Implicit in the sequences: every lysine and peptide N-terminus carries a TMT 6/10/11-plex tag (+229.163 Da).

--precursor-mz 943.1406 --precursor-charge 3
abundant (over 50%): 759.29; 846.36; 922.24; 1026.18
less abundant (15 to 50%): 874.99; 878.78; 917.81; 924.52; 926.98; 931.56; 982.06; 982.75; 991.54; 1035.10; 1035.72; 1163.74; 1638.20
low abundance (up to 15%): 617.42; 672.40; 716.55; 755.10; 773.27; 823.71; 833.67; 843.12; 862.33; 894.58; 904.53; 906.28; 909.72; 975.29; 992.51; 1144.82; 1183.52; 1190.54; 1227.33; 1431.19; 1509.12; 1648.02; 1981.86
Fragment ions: b12 2+ = 755.10, y7 = 759.29, b6 = 823.71, y8 = 846.36, a7 = 894.58, b7-H2O = 904.53, b16-H2O 2+ = 917.81, b16 2+ = 926.98, y9 = 975.29, b17-H2O 2+ = 982.75, b17 2+ = 991.54, b18-H2O 2+ = 1026.18, b18 2+ = 1035.10, b8 = 1035.72, b9 = 1163.74, y12 = 1190.54, b22 2+ = 1227.33, b17 = 1981.86
ID: SPPQALVLQSEEEGGTESPGTESLR, 90%
Formula: C116[13C]4H196N31[15N]O46
Monoisotopic mass: 2826.4086 Da
Matched intensity: 61%
Cleavages seen: 9 of 24
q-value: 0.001
Organism: Mus musculus
Order not fixed by the main ion series: S1-L6, V7-L8, S10-E12, G14-T16, P19-E22, S23-R25

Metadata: The sample comes from Mus musculus. Enzyme used for proteolysis: trypsin. These are CID spectra acquired on Orbitrap Fusion Lumos. The fragment scans are low resolution (about ±0.5 m/z).